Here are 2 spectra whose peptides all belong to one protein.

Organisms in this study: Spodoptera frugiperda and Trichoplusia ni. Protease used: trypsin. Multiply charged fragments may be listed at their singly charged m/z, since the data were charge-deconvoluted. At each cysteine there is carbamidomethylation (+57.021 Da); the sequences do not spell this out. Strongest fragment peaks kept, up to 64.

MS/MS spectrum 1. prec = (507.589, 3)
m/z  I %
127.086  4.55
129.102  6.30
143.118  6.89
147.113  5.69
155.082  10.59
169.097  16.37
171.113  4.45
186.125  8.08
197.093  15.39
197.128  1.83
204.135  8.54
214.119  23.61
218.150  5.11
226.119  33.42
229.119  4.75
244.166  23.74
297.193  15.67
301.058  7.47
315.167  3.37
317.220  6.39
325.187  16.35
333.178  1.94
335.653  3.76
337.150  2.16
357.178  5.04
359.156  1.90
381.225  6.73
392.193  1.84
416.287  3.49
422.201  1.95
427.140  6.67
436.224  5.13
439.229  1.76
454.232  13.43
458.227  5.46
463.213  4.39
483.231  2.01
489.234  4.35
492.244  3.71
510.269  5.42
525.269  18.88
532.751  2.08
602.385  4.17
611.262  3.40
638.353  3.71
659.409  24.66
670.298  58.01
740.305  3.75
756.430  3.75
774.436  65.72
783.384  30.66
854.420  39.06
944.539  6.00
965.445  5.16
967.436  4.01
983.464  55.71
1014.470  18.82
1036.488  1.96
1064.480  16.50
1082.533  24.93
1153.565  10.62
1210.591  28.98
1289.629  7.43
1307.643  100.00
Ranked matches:
  VNPGAVEAICEHPK, probability 0.99
Ions assigned: 127.086 PG-CO internal | 129.102 y1-H2O | 143.118 AV-CO internal | 147.113 y1 | 155.082 PG internal | 171.113 AV internal | 186.125 a2 | 197.093 b2-NH3 | 214.119 b2 | 226.119 PGA internal | 229.119 VE internal | 244.166 y2 | 325.187 PGAV internal | 335.653 y5 2+ | 357.178 GAVE internal | 381.225 y3 | 392.193 y6 2+ | 422.201 b5-NH3 | 427.140 CEH internal | 439.229 b5 | 454.232 PGAVE internal | 483.231 y8-H2O 2+ | 510.269 y4 | 525.269 PGAVEA internal | 670.298 y5 | 783.384 y6 | 854.420 y7 | 965.445 y8-H2O | 983.464 y8 | 1082.533 y9 | 1153.565 y10 | 1210.591 y11 | 1289.629 y12-H2O | 1307.643 y12

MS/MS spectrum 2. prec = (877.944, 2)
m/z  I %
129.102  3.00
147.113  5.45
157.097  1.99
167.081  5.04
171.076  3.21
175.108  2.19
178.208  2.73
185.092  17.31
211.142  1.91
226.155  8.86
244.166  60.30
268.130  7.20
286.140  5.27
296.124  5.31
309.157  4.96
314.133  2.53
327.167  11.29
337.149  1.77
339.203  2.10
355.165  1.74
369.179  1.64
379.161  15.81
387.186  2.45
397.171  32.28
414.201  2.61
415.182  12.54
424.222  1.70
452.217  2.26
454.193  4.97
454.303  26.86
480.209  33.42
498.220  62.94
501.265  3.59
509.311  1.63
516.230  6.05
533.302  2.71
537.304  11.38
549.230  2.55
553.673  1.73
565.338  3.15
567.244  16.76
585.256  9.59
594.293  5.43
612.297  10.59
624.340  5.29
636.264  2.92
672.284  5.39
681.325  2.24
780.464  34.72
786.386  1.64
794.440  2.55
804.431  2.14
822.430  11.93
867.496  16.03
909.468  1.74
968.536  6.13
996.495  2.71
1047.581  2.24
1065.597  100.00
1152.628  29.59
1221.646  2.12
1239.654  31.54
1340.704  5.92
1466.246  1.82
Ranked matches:
  [-17.0265]-QTTTTSSPTSPTQPIPK, probability 0.99
Ions assigned: 129.102 y1-H2O | 147.113 y1 | 185.092 a2 | 211.142 PI internal | 226.155 y2-H2O | 244.166 y2 | 286.140 a3 | 296.124 b3-H2O | 309.157 PTQ-H2O internal | 314.133 b3 | 327.167 PTQ internal | 339.203 QPI internal | 387.186 a4 | 397.171 b4-H2O | 414.201 SPTQ internal | 415.182 b4 | 424.222 PTQP internal | 454.303 y4 | 498.220 b5-H2O | 516.230 b5 | 533.302 y10 2+ | 537.304 PTQPI internal | 565.338 y5-NH3 | 585.256 b6-H2O | 612.297 PTSPTQ internal | 672.284 b7-H2O | 780.464 y7 | 822.430 y16 2+ | 867.496 y8 | 968.536 y9 | 1047.581 y10-H2O | 1065.597 y10 | 1152.628 y11 | 1221.646 y12-H2O | 1239.654 y12 | 1340.704 y13

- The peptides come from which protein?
  Lethal(2) giant larvae protein isoform X1 (LOC113492109, A0A7E5VAA9, Trichoplusia ni).

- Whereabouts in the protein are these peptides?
  VNPGAVEAICEHPK (181-194), QTTTTSSPTSPTQPIPK (681-697).

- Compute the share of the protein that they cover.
  The covered part amounts to 31 of 1114 residues (3%).